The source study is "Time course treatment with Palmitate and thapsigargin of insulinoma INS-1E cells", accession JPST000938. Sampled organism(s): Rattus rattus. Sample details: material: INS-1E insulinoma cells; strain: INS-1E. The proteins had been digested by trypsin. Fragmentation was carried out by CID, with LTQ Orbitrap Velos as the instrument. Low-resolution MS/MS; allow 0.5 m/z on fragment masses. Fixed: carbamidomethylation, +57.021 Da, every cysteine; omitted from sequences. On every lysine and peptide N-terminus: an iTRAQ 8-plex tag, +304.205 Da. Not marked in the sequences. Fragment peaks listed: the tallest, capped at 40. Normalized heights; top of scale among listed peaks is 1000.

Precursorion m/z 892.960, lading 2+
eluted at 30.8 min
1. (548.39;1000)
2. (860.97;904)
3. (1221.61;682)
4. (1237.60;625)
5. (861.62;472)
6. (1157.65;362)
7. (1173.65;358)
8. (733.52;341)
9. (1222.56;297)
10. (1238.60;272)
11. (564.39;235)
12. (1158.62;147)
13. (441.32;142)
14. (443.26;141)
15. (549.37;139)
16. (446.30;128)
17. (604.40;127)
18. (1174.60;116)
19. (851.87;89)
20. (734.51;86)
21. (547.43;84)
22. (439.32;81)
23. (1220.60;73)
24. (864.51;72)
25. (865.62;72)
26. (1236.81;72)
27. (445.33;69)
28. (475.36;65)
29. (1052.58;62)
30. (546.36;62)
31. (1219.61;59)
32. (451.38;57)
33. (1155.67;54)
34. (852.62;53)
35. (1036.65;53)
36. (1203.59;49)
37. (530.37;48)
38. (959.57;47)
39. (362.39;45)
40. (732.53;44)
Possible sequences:
#1 GLEEPEM(diox)DPK (90%)
Mods: dioxidation on M7; Neutral mass: 1783.905 Da; Order taken from the database: P5-E6, M7-D8
Labelled peaks: b1 = 362.39; y1 = 451.38; b2 = 475.36; y2-H2O = 530.37; y2 = 548.39; y2 iso1 = 549.37; b3 = 604.40; b4 = 733.52; b4 iso1 = 734.51; b6 = 959.57; y6 = 1052.58; b8-H2O = 1219.61; b8-NH3 = 1220.60; b8 = 1237.60; b8 iso1 = 1238.60